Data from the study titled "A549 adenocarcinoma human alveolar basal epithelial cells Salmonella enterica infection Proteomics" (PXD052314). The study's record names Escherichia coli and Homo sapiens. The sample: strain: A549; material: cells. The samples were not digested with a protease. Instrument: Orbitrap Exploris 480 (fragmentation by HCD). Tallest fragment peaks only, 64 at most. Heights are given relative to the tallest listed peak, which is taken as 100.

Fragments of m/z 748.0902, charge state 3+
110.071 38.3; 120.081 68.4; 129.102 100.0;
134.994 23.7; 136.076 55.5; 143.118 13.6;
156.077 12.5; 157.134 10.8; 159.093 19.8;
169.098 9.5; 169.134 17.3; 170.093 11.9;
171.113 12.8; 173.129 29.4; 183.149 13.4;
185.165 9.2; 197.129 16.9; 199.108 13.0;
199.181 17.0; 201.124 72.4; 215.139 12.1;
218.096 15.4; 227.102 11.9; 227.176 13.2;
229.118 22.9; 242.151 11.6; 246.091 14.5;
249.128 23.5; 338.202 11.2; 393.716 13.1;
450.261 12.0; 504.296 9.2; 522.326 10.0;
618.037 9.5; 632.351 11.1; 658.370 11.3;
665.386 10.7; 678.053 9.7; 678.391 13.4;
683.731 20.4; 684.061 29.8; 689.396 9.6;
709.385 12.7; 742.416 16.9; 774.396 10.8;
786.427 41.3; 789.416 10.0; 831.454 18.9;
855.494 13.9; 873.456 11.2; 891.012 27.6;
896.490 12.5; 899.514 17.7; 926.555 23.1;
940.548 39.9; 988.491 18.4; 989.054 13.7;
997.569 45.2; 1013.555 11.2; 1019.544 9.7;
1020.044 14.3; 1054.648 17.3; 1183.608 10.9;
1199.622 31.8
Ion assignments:
120.081 imm(F)
173.129 a2
201.124 b2
249.128 y2
393.716 b7²⁺
450.261 b8²⁺
504.296 b4
522.326 y9²⁺
658.370 b6
742.416 prec-NH3³⁺
786.427 b7
855.494 b15²⁺
891.012 b16²⁺
899.514 b8
940.548 b17²⁺
989.054 b18-NH3²⁺
997.569 b18²⁺
1013.555 b9
1199.622 b11
Ranked matches:
- SLRFPGQLNADLRKLAVNMV	0.99
Elemental formula: C99H168N30O27S
Matched intensity: 39%
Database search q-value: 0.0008
Precursor neutral mass: 2241.249 Da
Residues the ladder does not order: S1-L2, R3-F4, P5-G6, A10-D11, L12-L15, M19-V20